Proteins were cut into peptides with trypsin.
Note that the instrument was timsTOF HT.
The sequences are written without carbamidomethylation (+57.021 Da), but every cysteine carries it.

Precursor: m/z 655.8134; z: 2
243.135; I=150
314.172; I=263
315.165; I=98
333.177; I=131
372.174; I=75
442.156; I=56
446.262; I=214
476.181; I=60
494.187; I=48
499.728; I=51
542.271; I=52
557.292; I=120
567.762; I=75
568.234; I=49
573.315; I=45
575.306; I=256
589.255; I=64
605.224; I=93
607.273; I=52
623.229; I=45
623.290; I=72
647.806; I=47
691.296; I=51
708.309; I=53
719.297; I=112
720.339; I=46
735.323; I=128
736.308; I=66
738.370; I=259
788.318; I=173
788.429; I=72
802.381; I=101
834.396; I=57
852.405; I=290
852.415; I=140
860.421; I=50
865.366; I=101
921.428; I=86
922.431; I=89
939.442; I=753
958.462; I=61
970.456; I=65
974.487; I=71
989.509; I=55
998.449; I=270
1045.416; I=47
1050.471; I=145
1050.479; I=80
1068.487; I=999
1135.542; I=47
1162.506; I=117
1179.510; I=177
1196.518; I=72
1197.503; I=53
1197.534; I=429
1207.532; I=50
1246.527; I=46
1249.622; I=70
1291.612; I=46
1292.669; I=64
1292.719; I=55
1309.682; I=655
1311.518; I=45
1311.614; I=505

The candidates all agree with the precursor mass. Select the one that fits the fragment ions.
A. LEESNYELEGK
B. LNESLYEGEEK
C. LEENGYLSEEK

The answer is A, LEESNYELEGK. b and y ions with a match: 12 for A, 2 for B and 5 for C.

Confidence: 0.99
Ion assignments: 1068.49 = y(9), 939.44 = y(8), 1197.53 = y(10), 852.41 = y(7), 738.37 = y(6), 575.31 = y(5), 446.26 = y(4), 1179.51 = y(10)-H2O, 243.14 = b(2), 1050.47 = y(9)-H2O, 333.18 = y(3), 557.29 = y(5)-H2O, 719.30 = b(6)-NH3, 865.37 = b(7), 315.17 = y(3)-H2O, 922.43 = y(8)-NH3, 921.43 = y(8)-H2O, 372.17 = b(3), 736.31 = b(6), 834.40 = y(7)-H2O, 494.19 = ESNY internal